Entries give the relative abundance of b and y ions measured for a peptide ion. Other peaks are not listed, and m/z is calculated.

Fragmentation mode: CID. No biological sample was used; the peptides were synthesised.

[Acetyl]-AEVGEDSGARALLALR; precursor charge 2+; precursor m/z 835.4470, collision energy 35
1495.775; 120 (b15) / 1382.691; 70 (b14) / 1311.654; 140 (b13) / 1198.570; 60 (b12) / 1085.486; 50 (b11)
1014.449; 40 (b10) / 778.923; 10 (y15²⁺) / 730.289; 10 (b7) / 714.402; 470 (y14²⁺) / 664.868; 30 (y13²⁺)
656.445; 140 (y6) / 585.408; 60 (y5) / 571.836; 140 (y11²⁺) / 543.247; 10 (b11²⁺) / 528.230; 20 (b5)
514.322; 999 (y10²⁺) / 472.324; 50 (y4) / 470.806; 20 (y9²⁺) / 399.187; 30 (b4) / 359.240; 30 (y3)
342.166; 60 (b3) / 288.203; 10 (y2)

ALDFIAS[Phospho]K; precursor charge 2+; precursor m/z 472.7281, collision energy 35
873.412; 10 (y7) / 798.343; 30 (b7) / 760.328; 999 (y6) / 645.301; 260 (y5) / 631.345; 100 (b6)
560.308; 150 (b5) / 498.232; 150 (y4) / 447.224; 160 (b4) / 437.210; 90 (y7²⁺) / 385.148; 200 (y3)
380.667; 30 (y6²⁺) / 314.111; 100 (y2) / 300.155; 190 (b3) / 185.128; 410 (b2) / 147.113; 20 (y1)

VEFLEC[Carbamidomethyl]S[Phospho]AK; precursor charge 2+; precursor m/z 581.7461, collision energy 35
1063.417; 30 (y8) / 1016.379; 20 (b8) / 934.374; 999 (y7) / 787.306; 340 (y6) / 778.344; 40 (b6)
674.221; 200 (y5) / 618.313; 90 (b5) / 545.179; 250 (y4) / 532.212; 879 (y8²⁺) / 489.271; 110 (b4)
467.691; 360 (y7²⁺) / 394.156; 40 (y6²⁺) / 385.148; 80 (y3) / 376.187; 230 (b3) / 337.614; 20 (y5²⁺)
229.118; 460 (b2) / 218.150; 10 (y2)

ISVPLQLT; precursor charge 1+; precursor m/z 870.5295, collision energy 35
757.445; 30 (y7) / 751.471; 340 (b7) / 670.413; 100 (y6) / 638.387; 110 (b6) / 571.345; 999 (y5)
510.329; 20 (b5) / 361.208; 20 (y3)

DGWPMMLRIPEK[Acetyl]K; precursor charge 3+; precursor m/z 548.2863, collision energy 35
735.902; 20 (y11²⁺) / 642.862; 999 (y10²⁺) / 359.135; 150 (b3) / 159.113; 30 (y2²⁺)

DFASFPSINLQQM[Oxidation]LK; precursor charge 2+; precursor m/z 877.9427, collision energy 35
1608.773; 20 (b14) / 1495.689; 20 (b13) / 1421.746; 20 (y12) / 1348.653; 10 (b12) / 1334.714; 50 (y11)
1220.595; 30 (b11) / 1187.645; 999 (y10) / 1092.536; 40 (b10) / 1090.593; 30 (y9) / 1003.560; 20 (y8)
979.452; 20 (b9) / 890.476; 150 (y7) / 865.409; 50 (b8) / 820.429; 20 (y14²⁺) / 776.433; 40 (y6)
746.895; 110 (y13²⁺) / 711.376; 110 (y12²⁺) / 667.860; 160 (y11²⁺) / 665.293; 10 (b6) / 663.349; 50 (y5)
594.326; 140 (y10²⁺) / 568.240; 110 (b5) / 535.291; 40 (y4) / 421.172; 30 (b4) / 407.232; 20 (y3)
334.140; 20 (b3) / 263.103; 20 (b2)

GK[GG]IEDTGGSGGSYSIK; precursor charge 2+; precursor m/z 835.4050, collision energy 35
1523.697; 130 (b15) / 1410.613; 100 (b14) / 1370.643; 809 (y14) / 1323.581; 170 (b13) / 1257.559; 999 (y13)
1160.518; 60 (b12) / 1128.517; 659 (y12) / 1073.486; 60 (b11) / 1016.464; 50 (b10) / 1013.490; 959 (y11)
959.443; 190 (b9) / 912.442; 809 (y10) / 872.411; 100 (b8) / 855.421; 290 (y9) / 815.389; 170 (b7)
806.894; 270 (y15²⁺) / 798.399; 210 (y8) / 762.352; 100 (b15²⁺) / 758.368; 340 (b6) / 711.367; 370 (y7)
705.810; 30 (b14²⁺) / 685.825; 30 (y14²⁺) / 657.320; 460 (b5) / 654.346; 150 (y6) / 629.283; 30 (y13²⁺)
597.324; 90 (y5) / 564.762; 20 (y12²⁺) / 542.293; 280 (b4) / 510.292; 110 (y4) / 507.249; 10 (y11²⁺)
428.214; 20 (y9²⁺) / 413.251; 410 (b3) / 347.229; 130 (y3) / 300.167; 180 (b2) / 260.197; 40 (y2)

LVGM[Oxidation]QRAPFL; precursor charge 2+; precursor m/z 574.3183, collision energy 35
1034.545; 20 (y9) / 1016.535; 50 (b9) / 935.477; 500 (y8) / 878.455; 30 (y7) / 869.466; 10 (b8)
772.413; 450 (b7) / 731.420; 110 (y6) / 701.376; 110 (b6) / 603.361; 80 (y5) / 545.275; 140 (b5)
517.776; 310 (y9²⁺) / 508.771; 999 (b9²⁺) / 468.242; 260 (y8²⁺) / 447.260; 70 (y4) / 439.731; 20 (y7²⁺)
435.237; 90 (b8²⁺) / 417.217; 70 (b4) / 386.710; 140 (b7²⁺) / 376.223; 350 (y3) / 302.184; 20 (y5²⁺)
279.170; 30 (y2) / 270.181; 20 (b3) / 213.160; 80 (b2)

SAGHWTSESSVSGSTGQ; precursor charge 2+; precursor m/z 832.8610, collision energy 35
1518.646; 120 (b16) / 1461.624; 110 (b15) / 1360.576; 260 (b14) / 1312.565; 30 (y13) / 1273.544; 160 (b13)
1216.523; 420 (b12) / 1129.491; 999 (b11) / 1126.486; 60 (y12) / 1030.422; 150 (b10) / 1025.438; 150 (y11)
943.390; 220 (b9) / 938.406; 80 (y10) / 856.358; 290 (b8) / 809.364; 240 (y9) / 789.345; 10 (y16²⁺)
759.826; 150 (b16²⁺) / 753.826; 160 (y15²⁺) / 731.316; 80 (b15²⁺) / 727.316; 100 (b7) / 725.316; 10 (y14²⁺)
722.332; 360 (y8) / 680.792; 20 (b14²⁺) / 640.284; 200 (b6) / 637.276; 20 (b13²⁺) / 635.299; 140 (y7)
608.765; 10 (b12²⁺) / 539.236; 60 (b5) / 536.231; 719 (y6) / 449.199; 140 (y5) / 392.178; 40 (y4)
353.157; 20 (b4) / 305.146; 90 (y3)

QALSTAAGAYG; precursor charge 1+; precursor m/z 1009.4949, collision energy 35
934.463; 999 (b10) / 881.436; 40 (y10) / 810.399; 80 (y9) / 771.400; 579 (b9) / 700.362; 70 (b8)
697.315; 70 (y8) / 643.341; 160 (b7) / 610.283; 40 (y7) / 572.304; 110 (b6) / 509.235; 30 (y6)
501.267; 40 (b5) / 438.198; 20 (y5) / 367.161; 20 (y4) / 313.187; 10 (b3)

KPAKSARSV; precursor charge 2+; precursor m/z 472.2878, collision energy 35
815.473; 350 (y8) / 718.421; 270 (y7) / 647.383; 200 (y6) / 583.356; 50 (b6) / 519.289; 250 (y5)
432.257; 40 (y4) / 425.287; 60 (b4) / 413.748; 100 (b8²⁺) / 408.240; 999 (y8²⁺) / 370.232; 50 (b7²⁺)
361.219; 20 (y3) / 359.714; 30 (y7²⁺) / 324.195; 40 (y6²⁺) / 297.192; 50 (b3) / 226.155; 90 (b2)

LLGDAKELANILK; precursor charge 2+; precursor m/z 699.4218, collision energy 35
1251.731; 220 (b12) / 1171.668; 450 (y11) / 1138.647; 300 (b11) / 1114.647; 50 (y10) / 1025.563; 290 (b10)
999.620; 360 (y9) / 928.583; 400 (y8) / 911.520; 150 (b9) / 840.483; 140 (b8) / 800.488; 619 (y7)
727.398; 120 (b7) / 671.445; 559 (y6) / 642.880; 549 (y12²⁺) / 626.369; 30 (b12²⁺) / 598.356; 90 (b6)
586.338; 999 (y11²⁺) / 569.827; 140 (b11²⁺) / 558.361; 220 (y5) / 557.827; 70 (y10²⁺) / 513.285; 160 (b10²⁺)
500.314; 200 (y9²⁺) / 487.324; 120 (y4) / 470.261; 100 (b5) / 464.795; 40 (y8²⁺) / 456.263; 30 (b9²⁺)
400.747; 10 (y7²⁺) / 399.224; 100 (b4) / 373.281; 60 (y3) / 299.682; 30 (b6²⁺) / 284.197; 20 (b3)
260.197; 110 (y2) / 227.175; 60 (b2)